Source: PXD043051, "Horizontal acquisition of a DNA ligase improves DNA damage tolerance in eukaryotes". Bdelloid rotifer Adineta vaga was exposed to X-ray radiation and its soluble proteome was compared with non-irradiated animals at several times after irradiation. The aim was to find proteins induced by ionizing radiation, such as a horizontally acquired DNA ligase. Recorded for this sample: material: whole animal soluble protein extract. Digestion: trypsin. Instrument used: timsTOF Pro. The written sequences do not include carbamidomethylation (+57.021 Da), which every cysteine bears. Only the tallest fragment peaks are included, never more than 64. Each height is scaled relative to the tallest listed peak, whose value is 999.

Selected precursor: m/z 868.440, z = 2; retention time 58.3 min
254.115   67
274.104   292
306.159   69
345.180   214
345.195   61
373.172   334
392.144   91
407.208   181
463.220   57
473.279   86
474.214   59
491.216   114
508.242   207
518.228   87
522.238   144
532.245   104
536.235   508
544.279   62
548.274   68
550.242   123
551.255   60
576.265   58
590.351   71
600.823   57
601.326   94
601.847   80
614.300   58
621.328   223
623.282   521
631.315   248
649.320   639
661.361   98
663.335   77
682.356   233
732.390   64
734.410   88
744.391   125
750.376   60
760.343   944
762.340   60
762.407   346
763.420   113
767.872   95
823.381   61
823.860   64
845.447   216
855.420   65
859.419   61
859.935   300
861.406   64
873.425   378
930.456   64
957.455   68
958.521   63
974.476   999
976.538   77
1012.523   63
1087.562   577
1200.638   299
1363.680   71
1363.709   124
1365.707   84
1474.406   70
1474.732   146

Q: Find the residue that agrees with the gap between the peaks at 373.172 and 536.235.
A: The spacing comes out at 163.063. That corresponds to tyrosine (Y), residue mass 163.063.

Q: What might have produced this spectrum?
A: TGDVYLLTLHTDTMR
Conf.: 0.99

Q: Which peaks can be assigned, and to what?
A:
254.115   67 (?)
274.104   292 (b3)
306.159   69 (y2)
345.180   214 (?)
345.195   61 (?)
373.172   334 (b4)
392.144   91 (?)
407.208   181 (y3)
463.220   57 (?)
473.279   86 (?)
474.214   59 (?)
491.216   114 (?)
508.242   207 (a5)
518.228   87 (b5-H2O)
522.238   144 (y4)
532.245   104 (?)
536.235   508 (b5)
544.279   62 (y9^2+)
548.274   68 (?)
550.242   123 (?)
551.255   60 (?)
576.265   58 (?)
590.351   71 (?)
600.823   57 (y10^2+)
601.326   94 (?)
601.847   80 (?)
614.300   58 (?)
621.328   223 (a6)
623.282   521 (y5)
631.315   248 (b6-H2O)
649.320   639 (b6)
661.361   98 (?)
663.335   77 (?)
682.356   233 (y11^2+)
732.390   64 (?)
734.410   88 (a7)
744.391   125 (b7-H2O)
750.376   60 (?)
760.343   944 (y6)
762.340   60 (?)
762.407   346 (b7)
763.420   113 (?)
767.872   95 (?)
823.381   61 (?)
823.860   64 (?)
845.447   216 (b8-H2O)
855.420   65 (y7-H2O)
859.419   61 (?)
859.935   300 (precursor-NH3^2+)
861.406   64 (?)
873.425   378 (y7)
930.456   64 (?)
957.455   68 (y8-NH3)
958.521   63 (b9-H2O)
974.476   999 (y8)
976.538   77 (b9)
1012.523   63 (?)
1087.562   577 (y9)
1200.638   299 (y10)
1363.680   71 (?)
1363.709   124 (y11)
1365.707   84 (?)
1474.406   70 (?)
1474.732   146 (?)

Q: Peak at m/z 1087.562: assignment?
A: m/z 1087.562 = y9; the last 9 residues (LTLHTDTMR), charge 1+.